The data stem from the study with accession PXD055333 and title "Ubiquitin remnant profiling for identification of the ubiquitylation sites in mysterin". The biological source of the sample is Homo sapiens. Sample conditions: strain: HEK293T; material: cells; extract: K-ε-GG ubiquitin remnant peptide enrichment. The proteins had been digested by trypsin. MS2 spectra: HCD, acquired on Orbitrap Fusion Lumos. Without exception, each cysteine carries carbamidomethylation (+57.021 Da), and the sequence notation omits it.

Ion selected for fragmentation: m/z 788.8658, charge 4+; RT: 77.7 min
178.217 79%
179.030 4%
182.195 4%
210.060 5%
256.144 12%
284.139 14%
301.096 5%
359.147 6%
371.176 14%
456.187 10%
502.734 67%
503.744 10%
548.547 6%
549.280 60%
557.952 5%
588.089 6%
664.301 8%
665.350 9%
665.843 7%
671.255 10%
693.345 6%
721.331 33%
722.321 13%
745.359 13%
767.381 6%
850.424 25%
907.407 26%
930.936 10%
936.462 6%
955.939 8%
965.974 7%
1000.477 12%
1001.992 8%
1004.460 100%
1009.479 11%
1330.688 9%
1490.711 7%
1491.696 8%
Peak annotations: 549.280 is y4, 664.301 is y5 +D, 721.331 is y6 +G, 907.407 is y7 +W, 1004.460 is y8 +P, 502.734 is y8^2+, 665.350 is b11^2+, 745.359 is b12^2+ +C, 850.424 is b14^2+ +PI, 965.974 is b16^2+ +CA, 1009.479 is b17^2+ +S, 1000.477 is b17-18^2+, 256.144 is int(PW-28), 284.139 is int(PW), 371.176 is int(CPI), 456.187 is int(PWGD)
Call: LFHSTDTK[+114.0429]SVVCPICASMPWGDPNYR
P(correct): 0.90
Alternatives: none found
Chemical formula: C137H206N38O42S3
Intensity explained: 65%
Protein match: E3 ubiquitin-protein ligase RNF114 (RNF114, Q9Y508)
Position in protein: 162-187
Neutral mass: 3151.434 Da
Stretches of unproven order: L1-V11, P13-I14, C15-A16, P23-R26